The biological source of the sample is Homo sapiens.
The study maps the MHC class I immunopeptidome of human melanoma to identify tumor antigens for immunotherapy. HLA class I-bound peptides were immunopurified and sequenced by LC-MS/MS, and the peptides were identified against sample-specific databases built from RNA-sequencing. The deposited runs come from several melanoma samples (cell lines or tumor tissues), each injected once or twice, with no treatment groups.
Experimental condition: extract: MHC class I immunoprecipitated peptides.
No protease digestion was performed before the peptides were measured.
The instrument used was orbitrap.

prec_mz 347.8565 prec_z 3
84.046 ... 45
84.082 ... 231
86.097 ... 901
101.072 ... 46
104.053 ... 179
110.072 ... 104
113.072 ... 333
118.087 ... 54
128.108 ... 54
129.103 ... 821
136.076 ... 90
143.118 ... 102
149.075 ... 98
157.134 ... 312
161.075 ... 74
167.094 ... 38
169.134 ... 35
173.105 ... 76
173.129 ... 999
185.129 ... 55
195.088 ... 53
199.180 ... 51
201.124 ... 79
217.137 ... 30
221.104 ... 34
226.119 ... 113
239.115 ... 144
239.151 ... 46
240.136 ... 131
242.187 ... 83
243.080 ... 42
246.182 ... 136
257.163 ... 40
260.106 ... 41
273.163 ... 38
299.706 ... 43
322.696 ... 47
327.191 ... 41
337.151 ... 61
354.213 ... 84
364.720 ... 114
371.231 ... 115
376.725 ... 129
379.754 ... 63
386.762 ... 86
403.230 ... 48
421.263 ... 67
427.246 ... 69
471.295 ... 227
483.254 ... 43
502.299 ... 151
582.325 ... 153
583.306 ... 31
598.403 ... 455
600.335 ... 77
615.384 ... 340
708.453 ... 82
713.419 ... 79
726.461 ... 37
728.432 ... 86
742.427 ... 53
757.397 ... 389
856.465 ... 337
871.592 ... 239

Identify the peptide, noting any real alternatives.
GMTHIVREV
Confidence in the match: very strong

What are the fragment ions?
[(118.09, "y1"), (403.23, "y3"), (502.30, "y4"), (615.38, "y5"), (376.73, "y6++"), (427.25, "y7++"), (161.08, "a2"), (84.05, "Imm-E-H2O"), (86.10, "Imm-L/I"), (104.05, "Imm-M"), (110.07, "Imm-H")]

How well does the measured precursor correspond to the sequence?
Since the calculated m/z is 347.8552, the error works out to +3.8 ppm.